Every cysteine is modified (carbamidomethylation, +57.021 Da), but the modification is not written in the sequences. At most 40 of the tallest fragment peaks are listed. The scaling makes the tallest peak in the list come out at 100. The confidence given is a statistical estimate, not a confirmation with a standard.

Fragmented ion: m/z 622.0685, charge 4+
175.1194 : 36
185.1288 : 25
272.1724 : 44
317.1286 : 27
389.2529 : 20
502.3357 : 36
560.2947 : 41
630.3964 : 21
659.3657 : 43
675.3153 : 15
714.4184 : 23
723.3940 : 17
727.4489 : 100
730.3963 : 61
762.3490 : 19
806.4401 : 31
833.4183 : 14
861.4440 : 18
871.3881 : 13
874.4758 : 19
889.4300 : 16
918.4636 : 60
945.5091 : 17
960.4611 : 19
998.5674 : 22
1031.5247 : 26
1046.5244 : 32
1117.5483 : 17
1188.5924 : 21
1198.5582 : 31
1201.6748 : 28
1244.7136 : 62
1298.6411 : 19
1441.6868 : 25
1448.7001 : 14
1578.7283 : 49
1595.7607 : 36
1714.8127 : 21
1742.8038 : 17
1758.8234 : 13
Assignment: RETLM[Oxidation]DAVEHPEK[Carbamyl]YPQLTIR
Reliability: 30%
Ion assignments: 727.4489 = y6, 1578.7283 = b13-NH3, 502.3357 = y4, 175.1194 = y1, 1595.7607 = b13, 1198.5582 = b10, 630.3964 = y5, 389.2529 = y3, 762.3490 = b6, 1758.8234 = b14

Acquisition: Species: Enterobacter cloacae. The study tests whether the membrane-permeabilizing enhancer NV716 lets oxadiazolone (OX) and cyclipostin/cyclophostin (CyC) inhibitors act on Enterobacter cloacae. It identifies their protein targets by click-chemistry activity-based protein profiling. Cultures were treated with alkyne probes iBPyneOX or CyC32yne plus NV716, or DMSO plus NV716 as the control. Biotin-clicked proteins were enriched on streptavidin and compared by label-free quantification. Conditions of this sample: strain: ATCC 23355; material: cell lysate; extract: streptavidin enrichment of click-labelled proteins. Proteins were digested with trypsin. These spectra were measured on Q Exactive Plus. The software merged each recognised isotope cluster into one peak at charge 1.